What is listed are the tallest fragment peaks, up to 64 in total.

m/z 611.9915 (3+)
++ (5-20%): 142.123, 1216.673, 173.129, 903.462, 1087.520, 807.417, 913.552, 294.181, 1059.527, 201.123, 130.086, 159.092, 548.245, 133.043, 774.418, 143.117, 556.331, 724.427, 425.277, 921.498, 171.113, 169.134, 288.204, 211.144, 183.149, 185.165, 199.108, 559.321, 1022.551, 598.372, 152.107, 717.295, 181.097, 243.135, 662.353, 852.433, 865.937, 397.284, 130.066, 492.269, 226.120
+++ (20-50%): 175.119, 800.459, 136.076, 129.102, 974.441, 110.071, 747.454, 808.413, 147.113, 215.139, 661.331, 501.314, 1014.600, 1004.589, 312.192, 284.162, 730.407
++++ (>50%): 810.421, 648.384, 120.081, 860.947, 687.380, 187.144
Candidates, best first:
1) LTC[+57.0215]SRPDSGLVFNVLR: secure, 99%
Modified residues: carbamidomethylation on C3 | Theoretical neutral mass: 1832.9567 Da | Precursor mass error: -2.2 ppm | Share of listed intensity explained: 46% | Bond coverage: 11 of 15 | Protein match: Semaphorin-4D (SEMA4D, G1T4F3) | Observed mass: 1832.953 Da | Order not shown by the fragments: S4-R5, P6-D7, S8-G9, N13-V14
Fragment matches: 810.421 is y14²⁺, 648.384 is y5, 120.081 is imm(F), 860.947 is y15²⁺, 187.144 is a2, 175.119 is y1, 974.441 is b9, 747.454 is y6, 215.139 is b2, 501.314 is y4, 1004.589 is y9, 730.407 is y13²⁺, 1216.673 is y11, 1087.520 is b10, 1059.527 is a10, 133.043 is imm(C(cam)), 143.117 is internal-GL-CO, 171.113 is internal-GL, 288.204 is y2, 852.433 is y15-NH3²⁺

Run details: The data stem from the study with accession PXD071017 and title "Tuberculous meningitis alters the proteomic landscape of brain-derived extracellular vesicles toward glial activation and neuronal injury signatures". The sample analysed here came from Oryctolagus cuniculus. Protein digestion was performed with trypsin. MS/MS acquired on Orbitrap Exploris 240.